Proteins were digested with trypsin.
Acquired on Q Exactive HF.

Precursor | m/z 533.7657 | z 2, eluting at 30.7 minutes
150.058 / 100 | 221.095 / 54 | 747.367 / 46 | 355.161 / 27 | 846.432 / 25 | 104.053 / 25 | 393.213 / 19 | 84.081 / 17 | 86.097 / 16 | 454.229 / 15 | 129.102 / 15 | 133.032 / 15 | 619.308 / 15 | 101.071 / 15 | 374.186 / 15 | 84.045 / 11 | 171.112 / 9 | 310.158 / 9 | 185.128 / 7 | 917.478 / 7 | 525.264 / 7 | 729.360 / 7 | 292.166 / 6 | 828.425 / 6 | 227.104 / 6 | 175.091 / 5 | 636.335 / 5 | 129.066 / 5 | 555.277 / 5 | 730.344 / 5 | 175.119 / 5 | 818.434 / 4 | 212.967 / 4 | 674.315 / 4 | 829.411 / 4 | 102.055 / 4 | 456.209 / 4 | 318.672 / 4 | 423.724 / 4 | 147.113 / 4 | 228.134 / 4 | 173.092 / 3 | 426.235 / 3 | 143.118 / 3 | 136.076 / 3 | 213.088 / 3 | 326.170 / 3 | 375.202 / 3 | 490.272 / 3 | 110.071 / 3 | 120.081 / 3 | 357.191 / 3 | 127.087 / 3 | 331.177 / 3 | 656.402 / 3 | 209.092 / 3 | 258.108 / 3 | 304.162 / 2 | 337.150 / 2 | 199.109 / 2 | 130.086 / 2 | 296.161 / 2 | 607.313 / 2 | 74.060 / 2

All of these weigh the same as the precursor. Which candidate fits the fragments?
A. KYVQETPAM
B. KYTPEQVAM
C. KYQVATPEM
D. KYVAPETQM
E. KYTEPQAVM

KYTPEQVAM, candidate B. b and y ions that find a matching peak: 7 for A, 13 for B, 3 for C, 3 for D and 9 for E.

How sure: confident
Peak labels:
- Imm-T, 74.06
- Imm-E-H2O, 84.05
- Imm-K-NH3, 84.08
- Imm-Q, 101.07
- Imm-E, 102.06
- Imm-M, 104.05
- Imm-Y, 136.08
- int(VA-CO), 143.12
- y1+, 150.06
- int(VA), 171.11
- int(TP), 199.11
- int(PE-H2O), 209.09
- y2+, 221.10
- int(PE), 227.10
- int(QV), 228.13
- int(EQ), 258.11
- b2+, 292.17
- b5++, 310.16
- int(PEQ-H2O), 337.15
- int(PEQ), 355.16
- b6++, 374.19
- b3-H2O+, 375.20
- b3+, 393.21
- b7++, 423.72
- int(PEQV), 454.23
- int(TPEQ), 456.21
- b4+, 490.27
- int(PEQVA), 525.26
- b5+, 619.31
- y6+, 674.32
- b6-H2O+, 729.36
- b6-NH3+, 730.34
- b6+, 747.37
- b7-H2O+, 828.43
- b7-NH3+, 829.41
- b7+, 846.43
- b8+, 917.48